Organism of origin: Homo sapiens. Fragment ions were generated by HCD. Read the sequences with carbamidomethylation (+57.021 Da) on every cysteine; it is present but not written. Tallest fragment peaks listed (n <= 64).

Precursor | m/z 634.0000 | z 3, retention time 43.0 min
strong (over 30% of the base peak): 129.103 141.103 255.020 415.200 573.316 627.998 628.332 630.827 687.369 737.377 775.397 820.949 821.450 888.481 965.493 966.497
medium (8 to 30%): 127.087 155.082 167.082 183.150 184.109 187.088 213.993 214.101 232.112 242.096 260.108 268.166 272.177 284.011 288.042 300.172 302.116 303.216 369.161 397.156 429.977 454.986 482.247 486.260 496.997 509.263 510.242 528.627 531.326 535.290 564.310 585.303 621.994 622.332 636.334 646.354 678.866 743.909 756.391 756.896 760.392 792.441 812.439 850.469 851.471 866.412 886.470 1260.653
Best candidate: QMGPLIDEKLEDIDRK
ID confidence: 0.99
Calculated monoisotopic mass: 1898.9772 Da
Matched intensity: 54%
Cleavages seen: 12 of 15
Taxon: Homo sapiens
Precursor neutral mass: 1898.978 Da
Stretches of unproven order: E8-K9, I13-D14, R15-K16
Interpreted peaks: 127.087 = int(GP-CO), 129.103 = y_1-H2O, 155.082 = int(GP), 232.112 = a_2, 242.096 = b_2-H2O, 260.108 = b_2, 268.166 = int(GPL), 303.216 = y_2, 397.156 = b_4-NH3, 486.260 = int(IDEK), 510.242 = b_5-NH3, 528.627 = y_13^3, 531.326 = y_4, 564.310 = y_9-H2O^2, 573.316 = y_9^2, 627.998 = precursor-H2O^3, 628.332 = precursor-NH3^3, 630.827 = y_10^2, 646.354 = y_5, 687.369 = y_11^2, 743.909 = y_12^2, 775.397 = y_6, 792.441 = y_13^2, 812.439 = y_14-NH3^2, 820.949 = y_14^2, 821.450 = y_14^2 iso1, 866.412 = b_8-H2O, 886.470 = y_15^2, 888.481 = y_7, 1260.653 = y_10